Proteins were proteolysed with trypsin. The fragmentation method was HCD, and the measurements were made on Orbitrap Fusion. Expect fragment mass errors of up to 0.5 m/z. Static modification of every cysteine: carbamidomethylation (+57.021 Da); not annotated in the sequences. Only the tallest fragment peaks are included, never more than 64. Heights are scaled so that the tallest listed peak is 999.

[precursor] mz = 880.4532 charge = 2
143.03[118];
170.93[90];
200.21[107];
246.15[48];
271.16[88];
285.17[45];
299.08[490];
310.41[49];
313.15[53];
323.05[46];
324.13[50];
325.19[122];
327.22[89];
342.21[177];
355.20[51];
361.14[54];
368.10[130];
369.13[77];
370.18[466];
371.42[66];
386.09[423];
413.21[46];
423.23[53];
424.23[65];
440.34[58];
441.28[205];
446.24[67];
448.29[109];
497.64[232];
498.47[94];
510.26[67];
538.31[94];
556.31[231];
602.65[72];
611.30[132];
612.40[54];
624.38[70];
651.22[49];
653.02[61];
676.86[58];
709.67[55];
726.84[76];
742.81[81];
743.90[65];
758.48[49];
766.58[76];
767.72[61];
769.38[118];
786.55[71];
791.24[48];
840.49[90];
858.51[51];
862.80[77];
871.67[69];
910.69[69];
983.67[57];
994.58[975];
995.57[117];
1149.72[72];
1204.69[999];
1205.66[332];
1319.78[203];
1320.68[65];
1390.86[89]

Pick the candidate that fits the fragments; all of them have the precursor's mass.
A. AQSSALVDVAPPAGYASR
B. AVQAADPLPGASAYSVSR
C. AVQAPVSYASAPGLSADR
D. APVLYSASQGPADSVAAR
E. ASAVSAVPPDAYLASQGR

B fits best. b and y ions with a match: 3 for A, 19 for B, 8 for C, 2 for D and 0 for E.

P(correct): 0.99
Fragment matches: {"143.03": "a2", "271.16": "a3", "299.08": "b3", "342.21": "a4", "361.14": "y3", "370.18": "b4", "413.21": "a5", "423.23": "b5-H2O", "424.23": "b5-NH3", "441.28": "b5", "448.29": "y4", "497.64": "y10++", "538.31": "b6-H2O", "556.31": "b6", "611.30": "y5", "612.40": "y5 M+1", "766.58": "b8", "769.38": "y7", "840.49": "y8", "871.67": "parent-H2O++", "994.58": "y10", "995.57": "y10 M+1", "1149.72": "b13", "1204.69": "y12", "1205.66": "y12 M+1", "1319.78": "y13", "1320.68": "y13 M+1", "1390.86": "y14"}